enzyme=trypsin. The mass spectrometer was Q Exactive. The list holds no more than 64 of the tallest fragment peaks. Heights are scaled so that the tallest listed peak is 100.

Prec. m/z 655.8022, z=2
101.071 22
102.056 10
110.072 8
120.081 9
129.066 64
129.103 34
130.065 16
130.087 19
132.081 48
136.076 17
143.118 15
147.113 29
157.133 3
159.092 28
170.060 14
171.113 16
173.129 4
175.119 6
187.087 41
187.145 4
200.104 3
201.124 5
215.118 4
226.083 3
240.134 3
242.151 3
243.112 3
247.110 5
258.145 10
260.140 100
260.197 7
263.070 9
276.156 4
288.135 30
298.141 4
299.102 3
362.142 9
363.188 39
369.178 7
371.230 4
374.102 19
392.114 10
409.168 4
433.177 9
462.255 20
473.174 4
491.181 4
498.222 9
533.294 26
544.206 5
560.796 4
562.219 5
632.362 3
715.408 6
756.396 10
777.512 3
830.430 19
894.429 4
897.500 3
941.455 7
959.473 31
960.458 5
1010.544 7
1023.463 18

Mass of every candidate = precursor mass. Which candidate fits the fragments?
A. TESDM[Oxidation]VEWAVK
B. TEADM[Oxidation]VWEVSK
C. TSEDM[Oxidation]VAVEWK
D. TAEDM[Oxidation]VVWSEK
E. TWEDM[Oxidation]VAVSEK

It is E, TWEDM[Oxidation]VAVSEK. How many b and y ions match? 1 for A, 3 for B, 1 for C, 4 for D and 9 for E.

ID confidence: 99%
What each peak is: 147.113 y1; 276.156 y2; 363.188 y3; 462.255 y4; 533.294 y5; 632.362 y6; 894.429 y8; 1023.463 y9; 288.135 b2; 129.103 y1-H2O; 130.087 y1-NH3; 258.145 y2-H2O; 830.430 y8-CH4SO; 959.473 y9-CH4SO; 260.140 a2; 362.142 internal-DM[Oxidation]V; 374.102 internal-EDM[Oxidation]-H2O; 392.114 internal-EDM[Oxidation]; 433.177 internal-DM[Oxidation]VA; 491.181 internal-EDM[Oxidation]V; 102.056 imm(E); 159.092 imm(W)